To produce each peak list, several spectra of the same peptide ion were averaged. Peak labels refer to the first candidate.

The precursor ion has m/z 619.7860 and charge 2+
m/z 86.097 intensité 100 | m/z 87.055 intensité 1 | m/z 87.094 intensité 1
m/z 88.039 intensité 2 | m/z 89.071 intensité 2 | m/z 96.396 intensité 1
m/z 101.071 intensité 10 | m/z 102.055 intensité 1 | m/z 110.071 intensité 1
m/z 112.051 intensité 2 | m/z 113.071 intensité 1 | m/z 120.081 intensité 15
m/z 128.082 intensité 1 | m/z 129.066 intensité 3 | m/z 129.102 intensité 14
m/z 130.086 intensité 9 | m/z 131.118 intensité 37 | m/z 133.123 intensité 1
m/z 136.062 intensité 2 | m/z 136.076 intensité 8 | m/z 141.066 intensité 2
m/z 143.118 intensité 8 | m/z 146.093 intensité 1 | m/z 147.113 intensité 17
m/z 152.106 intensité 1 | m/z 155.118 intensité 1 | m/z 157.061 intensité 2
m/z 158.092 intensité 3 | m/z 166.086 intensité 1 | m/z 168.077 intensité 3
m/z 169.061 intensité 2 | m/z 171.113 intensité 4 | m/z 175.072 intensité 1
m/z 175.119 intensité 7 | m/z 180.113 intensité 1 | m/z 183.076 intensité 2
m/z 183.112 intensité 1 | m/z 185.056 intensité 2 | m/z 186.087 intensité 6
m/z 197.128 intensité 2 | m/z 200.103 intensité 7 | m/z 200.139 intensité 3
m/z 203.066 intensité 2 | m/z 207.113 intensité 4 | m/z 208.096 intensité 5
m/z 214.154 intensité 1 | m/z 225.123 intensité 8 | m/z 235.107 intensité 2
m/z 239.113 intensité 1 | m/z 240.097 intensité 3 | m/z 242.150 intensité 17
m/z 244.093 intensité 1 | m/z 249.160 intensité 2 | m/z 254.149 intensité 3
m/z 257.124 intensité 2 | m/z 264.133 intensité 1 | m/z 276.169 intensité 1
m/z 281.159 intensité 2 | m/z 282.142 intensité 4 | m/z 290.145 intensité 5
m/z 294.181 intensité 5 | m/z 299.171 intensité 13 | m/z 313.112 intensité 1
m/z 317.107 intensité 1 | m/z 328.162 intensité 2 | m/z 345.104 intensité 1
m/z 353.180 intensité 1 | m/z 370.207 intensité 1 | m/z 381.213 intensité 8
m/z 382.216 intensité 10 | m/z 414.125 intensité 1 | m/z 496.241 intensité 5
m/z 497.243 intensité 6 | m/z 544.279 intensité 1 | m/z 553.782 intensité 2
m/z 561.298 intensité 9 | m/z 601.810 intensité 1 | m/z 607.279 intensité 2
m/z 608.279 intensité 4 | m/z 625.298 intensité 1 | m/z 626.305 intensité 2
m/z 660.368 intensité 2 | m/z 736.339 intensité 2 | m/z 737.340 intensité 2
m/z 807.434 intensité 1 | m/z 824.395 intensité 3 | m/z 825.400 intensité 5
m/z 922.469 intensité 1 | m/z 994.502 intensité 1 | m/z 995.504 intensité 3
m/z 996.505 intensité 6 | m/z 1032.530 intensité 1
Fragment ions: 175.12 (y1 +R) | 276.17 (y2 +T) | 561.30 (y5 +PST) | 660.37 (y6 +V) | 807.43 (y7 +F) | 922.47 (y8 +D) | 203.07 (b2 +SN[+0.9840]) | 317.11 (b3 +N) | 158.09 (y1-NH3) | 544.28 (y5-NH3) | 185.06 (b2-H2O) | 414.13 (b4-H2O) | 175.07 (a2) | 87.06 (imm N) | 88.04 (imm D) | 120.08 (imm F)
Best candidate: SN[+0.9840]NDFVPSTTR, fairly confident
Chemical formula: C51H79N15O21 | Calculated monoisotopic mass: 1237.5575 Da | Bonds covered: 7 of 10

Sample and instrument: Species: Escherichia coli. MS2 fragmentation method: HCD.